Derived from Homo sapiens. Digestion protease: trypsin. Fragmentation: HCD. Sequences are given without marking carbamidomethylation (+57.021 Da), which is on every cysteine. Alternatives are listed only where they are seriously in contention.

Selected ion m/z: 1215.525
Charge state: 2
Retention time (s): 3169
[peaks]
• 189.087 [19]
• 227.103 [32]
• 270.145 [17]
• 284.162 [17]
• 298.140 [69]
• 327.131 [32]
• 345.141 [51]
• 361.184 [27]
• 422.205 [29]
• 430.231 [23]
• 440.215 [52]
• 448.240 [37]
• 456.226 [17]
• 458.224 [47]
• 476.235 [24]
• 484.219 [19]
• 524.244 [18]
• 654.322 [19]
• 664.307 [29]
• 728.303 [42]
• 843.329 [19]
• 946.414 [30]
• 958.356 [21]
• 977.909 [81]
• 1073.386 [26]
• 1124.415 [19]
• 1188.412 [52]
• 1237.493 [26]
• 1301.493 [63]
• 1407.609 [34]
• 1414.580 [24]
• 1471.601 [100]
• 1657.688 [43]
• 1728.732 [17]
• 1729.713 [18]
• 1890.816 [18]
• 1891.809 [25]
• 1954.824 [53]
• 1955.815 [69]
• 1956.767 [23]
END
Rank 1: TSSSLPEAWGLLDDDDGM[Oxidation]YGER - 99%
Molecular formula: C102H152N26O41S; Calculated mass: 2429.0329 Da; Bond coverage: 14 of 21; Protein: Protein phosphatase 1 regulatory subunit 15A (PPP1R15A, O75807); Taxon: Homo sapiens; Observed mass: 2429.035 Da; Order not shown by the fragments: T1-S2, S3-L5, P6-E7, G17-M18, G20-R22
Fragment matches: 361.18: y3; 524.24: y4; 728.30: y6; 843.33: y7; 958.36: y8; 1073.39: y9; 1188.41: y10; 1301.49: y11; 1414.58: y12; 1471.60: y13; 1657.69: y14; 1728.73: y15; 1954.82: y17; 977.91: y17(2+); 189.09: b2; 476.24: b5; 664.31: y6-64; 1124.42: y10-64; 1237.49: y11-64; 1407.61: y13-64; 1890.82: y17-64; 345.14: b4-18; 458.22: b5-18; 448.24: a5; 227.10: int(PE); 298.14: int(PEA); 484.22: int(PEAW); 654.32: int(PEAWGL); 1891.81: y17-64 iso1; 1955.82: y17 iso1